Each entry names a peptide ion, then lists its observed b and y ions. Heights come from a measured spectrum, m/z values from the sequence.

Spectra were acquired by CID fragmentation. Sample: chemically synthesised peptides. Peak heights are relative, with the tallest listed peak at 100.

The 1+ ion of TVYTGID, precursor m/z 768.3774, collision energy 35
	247.129 ... 1 = y2
	304.150 ... 2 = y3
	364.187 ... 2 = b3
	405.198 ... 21 = y4
	465.234 ... 9 = b4
	522.256 ... 19 = b5
	568.261 ... 54 = y5
	635.340 ... 100 = b6

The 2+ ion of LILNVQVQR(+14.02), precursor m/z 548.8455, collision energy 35
	189.135 ... 13 = y1
	227.175 ... 30 = b2
	272.664 ... 3 = y4^2+
	317.193 ... 28 = y2
	322.198 ... 2 = y5^2+
	340.259 ... 13 = b3
	379.219 ... 3 = y6^2+
	416.262 ... 34 = y3
	435.761 ... 84 = y7^2+
	454.302 ... 20 = b4
	492.303 ... 18 = y8^2+
	544.320 ... 30 = y4
	553.371 ... 3 = b5
	643.389 ... 26 = y5
	681.429 ... 13 = b6
	757.432 ... 58 = y6
	780.498 ... 14 = b7
	870.516 ... 100 = y7
	908.556 ... 16 = b8
	983.600 ... 1 = y8

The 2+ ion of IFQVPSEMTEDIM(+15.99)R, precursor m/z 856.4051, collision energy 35
	261.160 ... 2 = b2
	389.218 ... 24 = b3
	435.238 ... 1 = y3
	456.202 ... 1 = y7^2+
	488.287 ... 18 = b4
	550.265 ... 4 = y4
	612.765 ... 7 = y10^2+
	662.300 ... 5 = y11^2+
	679.308 ... 3 = y5
	726.329 ... 9 = y12^2+
	780.356 ... 5 = y6
	799.863 ... 2 = y13^2+
	801.414 ... 3 = b7
	911.396 ... 5 = y7
	932.455 ... 3 = b8
	1033.502 ... 1 = b9
	1040.439 ... 2 = y8
	1127.471 ... 3 = y9
	1162.545 ... 3 = b10
	1224.524 ... 100 = y10
	1323.592 ... 10 = y11

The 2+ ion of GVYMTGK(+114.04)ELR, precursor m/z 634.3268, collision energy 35
	288.203 ... 15 = y2
	320.160 ... 23 = b3
	358.706 ... 1 = y5^2+
	409.230 ... 5 = y6^2+
	417.246 ... 13 = y3
	451.201 ... 4 = b4
	474.750 ... 13 = y7^2+
	547.271 ... 26 = b9^2+
	552.249 ... 14 = b5
	556.282 ... 100 = y8^2+
	605.816 ... 5 = y9^2+
	609.270 ... 4 = b6
	659.383 ... 9 = y4
	716.405 ... 55 = y5
	817.453 ... 69 = y6
	851.408 ... 9 = b7
	948.493 ... 30 = y7
	980.451 ... 9 = b8
	1093.535 ... 13 = b9
	1111.556 ... 9 = y8

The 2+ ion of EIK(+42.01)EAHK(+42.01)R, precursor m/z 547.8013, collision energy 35
	175.119 ... 7 = y1
	243.134 ... 9 = b2
	277.164 ... 1 = y4^2+
	341.685 ... 1 = y5^2+
	345.224 ... 32 = y2
	413.239 ... 17 = b3
	426.738 ... 100 = y6^2+
	460.745 ... 2 = b7^2+
	482.283 ... 57 = y3
	483.280 ... 38 = y7^2+
	542.282 ... 3 = b4
	553.320 ... 36 = y4
	613.319 ... 6 = b5
	682.363 ... 62 = y5
	750.378 ... 10 = b6
	852.469 ... 31 = y6
	920.484 ... 9 = b7
	965.553 ... 3 = y7

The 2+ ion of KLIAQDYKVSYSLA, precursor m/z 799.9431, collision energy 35
	242.186 ... 3 = b2
	290.171 ... 2 = y3
	355.270 ... 24 = b3
	416.732 ... 1 = b7^2+
	426.307 ... 26 = b4
	453.234 ... 5 = y4
	465.750 ... 1 = y8^2+
	480.779 ... 2 = b8^2+
	523.264 ... 2 = y9^2+
	530.313 ... 6 = b9^2+
	540.266 ... 9 = y5
	554.366 ... 40 = b5
	573.830 ... 6 = b10^2+
	587.293 ... 2 = y10^2+
	622.812 ... 4 = y11^2+
	639.335 ... 11 = y6
	655.361 ... 37 = b11^2+
	669.393 ... 82 = b6
	679.354 ... 12 = y12^2+
	698.877 ... 35 = b12^2+
	735.896 ... 4 = y13^2+
	755.419 ... 100 = b13^2+
	767.430 ... 36 = y7
	832.456 ... 52 = b7
	930.493 ... 76 = y8
	960.551 ... 53 = b8
	1045.520 ... 32 = y9
	1059.620 ... 70 = b9
	1146.652 ... 34 = b10
	1173.579 ... 23 = y10
	1244.616 ... 51 = y11
	1309.715 ... 18 = b11
	1357.700 ... 36 = y12
	1396.747 ... 7 = b12
	1470.784 ... 14 = y13

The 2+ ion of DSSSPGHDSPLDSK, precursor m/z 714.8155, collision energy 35
	234.145 ... 32 = y2
	349.172 ... 8 = y3
	377.130 ... 2 = b4
	381.187 ... 1 = y7^2+
	392.149 ... 2 = b8^2+
	435.665 ... 1 = b9^2+
	449.717 ... 16 = y8^2+
	462.256 ... 4 = y4
	474.183 ... 4 = b5
	478.228 ... 8 = y9^2+
	484.191 ... 4 = b10^2+
	526.754 ... 100 = y10^2+
	531.205 ... 3 = b6
	559.309 ... 26 = y5
	570.270 ... 34 = y11^2+
	598.247 ... 4 = b12^2+
	613.786 ... 26 = y12^2+
	641.763 ... 8 = b13^2+
	646.341 ... 42 = y6
	657.302 ... 82 = y13^2+
	668.263 ... 19 = b7
	761.368 ... 24 = y7
	783.290 ... 23 = b8
	870.322 ... 18 = b9
	898.427 ... 9 = y8
	955.448 ... 11 = y9
	967.375 ... 2 = b10
	1052.501 ... 56 = y10
	1080.459 ... 17 = b11
	1139.533 ... 5 = y11
	1195.486 ... 55 = b12
	1226.565 ... 1 = y12
	1282.518 ... 7 = b13

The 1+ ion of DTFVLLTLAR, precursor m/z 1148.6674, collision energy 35
	364.150 ... 1 = b3
	460.288 ... 3 = y4
	463.219 ... 4 = b4
	576.303 ... 8 = b5
	686.456 ... 2 = y6
	689.387 ... 10 = b6
	785.524 ... 2 = y7
	932.593 ... 9 = y8
	1033.641 ... 100 = y9